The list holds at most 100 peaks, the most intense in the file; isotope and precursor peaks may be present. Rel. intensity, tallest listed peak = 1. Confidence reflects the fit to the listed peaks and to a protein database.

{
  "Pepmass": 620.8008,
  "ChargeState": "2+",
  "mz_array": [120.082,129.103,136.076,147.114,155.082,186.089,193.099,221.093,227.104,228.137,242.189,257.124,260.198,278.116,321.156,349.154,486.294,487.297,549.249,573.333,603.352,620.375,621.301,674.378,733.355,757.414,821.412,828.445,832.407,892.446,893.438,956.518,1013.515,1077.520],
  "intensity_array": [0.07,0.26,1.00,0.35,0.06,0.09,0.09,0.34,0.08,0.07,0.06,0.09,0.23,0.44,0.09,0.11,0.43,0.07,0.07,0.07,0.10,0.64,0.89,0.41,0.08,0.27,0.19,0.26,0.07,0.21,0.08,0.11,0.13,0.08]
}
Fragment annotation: 147.114 (y1 +K); 260.198 (y2 +L); 486.294 (y4 +PE); 573.333 (y5 +S); 674.378 (y6 +T); 821.412 (y7 +M[Oxidation]); 892.446 (y8 +A); 1077.520 (y11 +GGA); 221.093 (b2 +YG); 278.116 (b3 +G); 349.154 (b4 +A); 129.103 (y1-H2O); 242.189 (y2-H2O); 757.414 (y7-CH4SO); 828.445 (y8-CH4SO); 193.099 (a2); 321.156 (a4); 186.089 (internal GGA); 227.104 (internal PE); 257.124 (internal GGAA); 136.076 (immonium Y); 487.297 (y4+i)
Putative peptide: YGGAAM[Oxidation]TSPELK - 0.99
Elemental formula: C53H85N13O19S
Theoretical neutral mass: 1239.5805 Da
Intensity explained: 69%
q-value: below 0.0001
Precursor neutral mass: 1239.587 Da

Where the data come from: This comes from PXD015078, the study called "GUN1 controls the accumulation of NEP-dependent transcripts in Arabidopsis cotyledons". Source species: Arabidopsis thaliana. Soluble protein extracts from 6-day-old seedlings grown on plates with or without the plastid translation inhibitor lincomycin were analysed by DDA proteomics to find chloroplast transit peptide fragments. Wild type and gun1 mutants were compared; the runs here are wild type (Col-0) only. Conditions of this sample: strain: Col-0; genotype: wild type; material: seedlings (cotyledons); treatment: lincomycin; time: 6 days after sowing; extract: soluble protein fraction. Protein digestion was performed with trypsin. The instrument used was Q Exactive.